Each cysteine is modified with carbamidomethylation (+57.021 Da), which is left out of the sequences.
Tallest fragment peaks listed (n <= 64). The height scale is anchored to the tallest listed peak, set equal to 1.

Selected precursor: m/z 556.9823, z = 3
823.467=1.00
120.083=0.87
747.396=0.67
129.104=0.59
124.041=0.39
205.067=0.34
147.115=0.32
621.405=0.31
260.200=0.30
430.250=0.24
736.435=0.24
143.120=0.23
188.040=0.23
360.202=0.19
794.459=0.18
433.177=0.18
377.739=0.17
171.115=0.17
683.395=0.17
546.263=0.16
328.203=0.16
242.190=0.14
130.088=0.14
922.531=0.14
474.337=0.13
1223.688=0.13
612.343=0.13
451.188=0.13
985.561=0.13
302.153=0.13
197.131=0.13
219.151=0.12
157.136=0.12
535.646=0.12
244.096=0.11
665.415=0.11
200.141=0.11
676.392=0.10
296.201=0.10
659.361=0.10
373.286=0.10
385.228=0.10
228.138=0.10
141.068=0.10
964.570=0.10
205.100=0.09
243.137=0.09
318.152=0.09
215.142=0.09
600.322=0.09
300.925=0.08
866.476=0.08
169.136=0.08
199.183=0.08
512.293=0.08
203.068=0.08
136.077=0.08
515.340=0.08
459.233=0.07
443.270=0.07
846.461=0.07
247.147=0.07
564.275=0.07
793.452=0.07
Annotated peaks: 147.12 is y1, 260.20 is y2, 373.29 is y3, 474.34 is y4, 621.41 is y5, 736.44 is y6, 823.47 is y7, 922.53 is y8, 1223.69 is y11, 612.34 is y11++, 676.39 is y12++, 205.07 is b2, 318.15 is b3, 600.32 is b6, 747.40 is b7, 846.46 is b8, 129.10 is y1-H2O, 130.09 is y1-NH3, 242.19 is y2-H2O, 360.20 is y6-NH3++, 141.07 is b2-CH4SO, 683.40 is b7-CH4SO, 535.65 is precursor-CH4SO+++, 197.13 is internal TI-H2O, 203.07 is internal SD, 205.10 is internal GF, 215.14 is internal TI, 219.15 is internal FV-CO, 247.15 is internal FV, 302.15 is internal PGF, 430.25 is internal KPGF, 451.19 is internal SDFT, 120.08 is immonium F
Peptide candidates:
1. GM(ox)IKPGFVSDFTILK: 0.99
Theoretical neutral mass: 1667.8957 Da; Precursor mass error: +17.6 ppm; Cleavages seen: 12 of 14; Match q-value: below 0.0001; Observed mass: 1667.925 Da; Stretches of unproven order: G1-M2, P5-G6

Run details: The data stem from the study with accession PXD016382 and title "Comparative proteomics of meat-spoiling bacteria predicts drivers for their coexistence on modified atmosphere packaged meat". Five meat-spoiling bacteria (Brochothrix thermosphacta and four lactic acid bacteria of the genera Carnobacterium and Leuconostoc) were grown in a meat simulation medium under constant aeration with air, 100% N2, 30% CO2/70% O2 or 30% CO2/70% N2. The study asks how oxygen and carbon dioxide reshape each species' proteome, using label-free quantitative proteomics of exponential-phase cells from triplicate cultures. Experimental condition: material: bacterial cells; medium: meat simulation medium; time: exponential growth phase. Proteins were subjected to digestion with trypsin. Instrument and fragmentation method: Q Exactive HF-X, HCD.